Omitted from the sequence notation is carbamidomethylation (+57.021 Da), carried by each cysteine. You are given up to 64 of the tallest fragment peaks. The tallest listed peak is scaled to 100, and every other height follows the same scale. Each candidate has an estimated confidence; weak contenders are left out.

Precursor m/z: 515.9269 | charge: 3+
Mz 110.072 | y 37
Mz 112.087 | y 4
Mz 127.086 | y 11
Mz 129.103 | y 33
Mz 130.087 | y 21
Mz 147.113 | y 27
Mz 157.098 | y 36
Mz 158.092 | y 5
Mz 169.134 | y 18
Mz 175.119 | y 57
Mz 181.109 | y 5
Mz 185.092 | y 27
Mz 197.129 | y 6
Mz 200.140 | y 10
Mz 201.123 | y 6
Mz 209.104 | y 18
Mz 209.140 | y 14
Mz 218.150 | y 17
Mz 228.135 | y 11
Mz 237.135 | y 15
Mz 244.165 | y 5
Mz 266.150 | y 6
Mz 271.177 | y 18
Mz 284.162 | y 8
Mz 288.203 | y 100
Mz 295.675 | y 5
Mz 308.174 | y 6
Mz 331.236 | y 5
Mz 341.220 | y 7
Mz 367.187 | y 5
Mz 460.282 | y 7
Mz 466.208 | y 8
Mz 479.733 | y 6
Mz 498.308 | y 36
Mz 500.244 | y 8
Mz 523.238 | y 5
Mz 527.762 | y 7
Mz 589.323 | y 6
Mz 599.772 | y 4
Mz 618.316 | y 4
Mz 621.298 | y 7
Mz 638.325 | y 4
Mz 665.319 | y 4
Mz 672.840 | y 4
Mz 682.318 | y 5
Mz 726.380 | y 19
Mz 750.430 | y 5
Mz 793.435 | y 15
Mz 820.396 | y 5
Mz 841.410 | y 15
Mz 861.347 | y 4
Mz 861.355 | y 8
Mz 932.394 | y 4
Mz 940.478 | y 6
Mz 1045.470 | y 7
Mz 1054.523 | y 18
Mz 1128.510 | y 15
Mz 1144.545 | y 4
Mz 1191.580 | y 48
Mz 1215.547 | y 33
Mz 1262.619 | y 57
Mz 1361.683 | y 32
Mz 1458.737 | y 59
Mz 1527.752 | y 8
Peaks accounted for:
* 147.113 = y1
* 218.150 = y2
* 331.236 = y3
* 460.282 = y4
* 589.323 = y5
* 726.380 = y6
* 841.410 = y7
* 940.478 = y8
* 1054.523 = y9
* 527.762 = y9 2+
* 1191.580 = y10
* 1262.619 = y11
* 1361.683 = y12
* 1458.737 = y13
* 185.092 = b2
* 284.162 = b3
* 820.396 = b8
* 1215.547 = b11
* 129.103 = y1-H2O
* 130.087 = y1-NH3
* 200.140 = y2-H2O
* 201.123 = y2-NH3
* 672.840 = y12-NH3 2+
* 266.150 = b3-H2O
* 157.098 = a2
* 169.134 = int PV-CO
* 181.109 = int AH-CO
* 197.129 = int PV
* 209.104 = int AH
* 308.174 = int VAH
* 466.208 = int HNVD
* 110.072 = imm(H)
Shortlist:
- SPVAHNVDHEEIAK: 99%
Modified residues: none; Formula: C66H104N20O23; Calculated mass: 1544.7583 Da; Intensity explained: 60%

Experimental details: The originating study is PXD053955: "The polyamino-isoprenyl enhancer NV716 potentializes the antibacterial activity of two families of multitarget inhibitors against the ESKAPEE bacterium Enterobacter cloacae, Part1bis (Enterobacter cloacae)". Sample origin: Enterobacter cloacae. Recorded for this sample: strain: ATCC 23355; material: cell lysate; extract: streptavidin enrichment of click-labelled proteins. Enzymatic digestion was performed using trypsin. Instrument used: Q Exactive Plus. Fragment peaks have been charge-reduced to 1+ wherever their charge could be determined.